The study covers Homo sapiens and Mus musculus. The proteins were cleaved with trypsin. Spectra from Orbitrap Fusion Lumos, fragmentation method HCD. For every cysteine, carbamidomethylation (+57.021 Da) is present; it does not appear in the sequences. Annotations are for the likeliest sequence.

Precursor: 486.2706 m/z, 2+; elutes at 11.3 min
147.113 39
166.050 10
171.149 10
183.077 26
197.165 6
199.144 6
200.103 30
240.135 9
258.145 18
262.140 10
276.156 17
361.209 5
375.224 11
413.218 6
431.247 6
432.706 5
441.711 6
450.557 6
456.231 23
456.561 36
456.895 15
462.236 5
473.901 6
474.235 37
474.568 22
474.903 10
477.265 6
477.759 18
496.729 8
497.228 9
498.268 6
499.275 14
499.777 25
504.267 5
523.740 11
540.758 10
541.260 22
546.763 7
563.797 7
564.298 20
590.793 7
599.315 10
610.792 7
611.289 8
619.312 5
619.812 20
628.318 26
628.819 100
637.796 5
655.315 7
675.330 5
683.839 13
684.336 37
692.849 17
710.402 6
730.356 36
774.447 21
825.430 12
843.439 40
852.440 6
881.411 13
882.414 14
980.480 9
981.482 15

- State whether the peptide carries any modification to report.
  No, there is none to report.

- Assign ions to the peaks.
  y7 843.439; y1 147.113; y6 730.356; precursor-NH3(2+) 477.759; b7 825.430; y2 262.140; y5 599.315; precursor-H2O(2+) 477.265; b6 710.402; b7(2+) 413.218; y4 498.268; y3 361.209

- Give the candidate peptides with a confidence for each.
  KLMTHVDK (99%)

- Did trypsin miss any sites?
  1, C-terminal to K1.